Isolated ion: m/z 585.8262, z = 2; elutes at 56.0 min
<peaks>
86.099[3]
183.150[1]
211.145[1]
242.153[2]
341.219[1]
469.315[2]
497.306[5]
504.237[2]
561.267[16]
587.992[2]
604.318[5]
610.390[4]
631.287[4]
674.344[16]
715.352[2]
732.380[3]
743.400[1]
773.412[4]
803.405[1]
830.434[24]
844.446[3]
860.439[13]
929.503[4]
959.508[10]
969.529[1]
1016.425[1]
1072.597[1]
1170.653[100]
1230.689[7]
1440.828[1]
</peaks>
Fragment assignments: 504.24 y5, 561.27 y6, 830.43 y9, 341.22 b3, 610.39 b6, 86.10 imm. L/I
Putative IDs:
  LNILVGGNDAGK: likely
  LQVSVPLGSDR: unlikely
More than one sequence is compatible with the scan.
Observed mass: 1169.638 Da

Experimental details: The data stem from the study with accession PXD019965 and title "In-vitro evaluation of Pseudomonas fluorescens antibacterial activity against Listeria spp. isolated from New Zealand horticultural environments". Sample source (organism): Pseudomonas fluorescens. The sample: material: cells; medium: BHI broth; time: 24 h growth; extract: whole-cell lysate, tryptic digest. The digesting enzyme was trypsin. Instrument of acquisition: TripleTOF 6600.